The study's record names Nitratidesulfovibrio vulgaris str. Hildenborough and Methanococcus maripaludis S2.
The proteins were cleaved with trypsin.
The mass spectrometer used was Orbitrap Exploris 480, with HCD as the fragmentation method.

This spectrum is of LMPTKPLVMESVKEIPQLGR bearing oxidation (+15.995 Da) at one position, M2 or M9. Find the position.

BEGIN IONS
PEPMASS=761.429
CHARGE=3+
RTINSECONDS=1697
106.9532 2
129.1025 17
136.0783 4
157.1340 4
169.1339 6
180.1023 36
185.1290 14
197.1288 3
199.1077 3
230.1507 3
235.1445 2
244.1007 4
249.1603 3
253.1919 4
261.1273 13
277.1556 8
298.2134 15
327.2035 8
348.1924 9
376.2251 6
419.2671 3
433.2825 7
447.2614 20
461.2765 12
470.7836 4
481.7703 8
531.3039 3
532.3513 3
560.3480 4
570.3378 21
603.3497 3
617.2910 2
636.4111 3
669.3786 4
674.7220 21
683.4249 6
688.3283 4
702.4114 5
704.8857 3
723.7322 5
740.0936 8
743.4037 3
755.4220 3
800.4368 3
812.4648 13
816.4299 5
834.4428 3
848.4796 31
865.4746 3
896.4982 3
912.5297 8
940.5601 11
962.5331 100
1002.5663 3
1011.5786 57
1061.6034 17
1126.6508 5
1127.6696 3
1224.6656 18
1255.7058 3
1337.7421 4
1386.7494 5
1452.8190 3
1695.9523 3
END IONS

The modification lies on M2, hence LM[Oxidation]PTKPLVMESVKEIPQLGR. The evidence from b2 at 261.1273, y15^2 at 848.4796 and y18^2 at 1011.5786 fits M2 and not M9.

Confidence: 0.99
Peak assignments:
| m/z | ion |
|---|---|
| 197.1288 | b2-64 |
| 261.1273 | b2 |
| 277.1556 | y5-17^2 |
| 327.2035 | internal PTK |
| 470.7836 | y8^2 |
| 570.3378 | y5 |
| 636.4111 | internal PTKPLV |
| 674.7220 | y18^3 |
| 683.4249 | y6 |
| 723.7322 | y19^3 |
| 740.0936 | precursor-64^3 |
| 743.4037 | y13^2 |
| 755.4220 | precursor-18^3 |
| 800.4368 | b14^2 |
| 812.4648 | y7 |
| 848.4796 | y15^2 |
| 896.4982 | b16-18^2 |
| 912.5297 | y16^2 |
| 940.5601 | y8 |
| 1002.5663 | y18-18^2 |
| 1011.5786 | y18^2 |
| 1255.7058 | y11 |
| 1386.7494 | y12 |
| 1695.9523 | y15 |
Further peaks fit a co-eluting peptide: IAIYVPYVEQAKK (2+), giving b2 185.1290, b3 298.2134, b4 461.2765, b5 560.3480, y5 603.3497, y8 962.5331, y9 1061.6034, y10 1224.6656, y11 1337.7421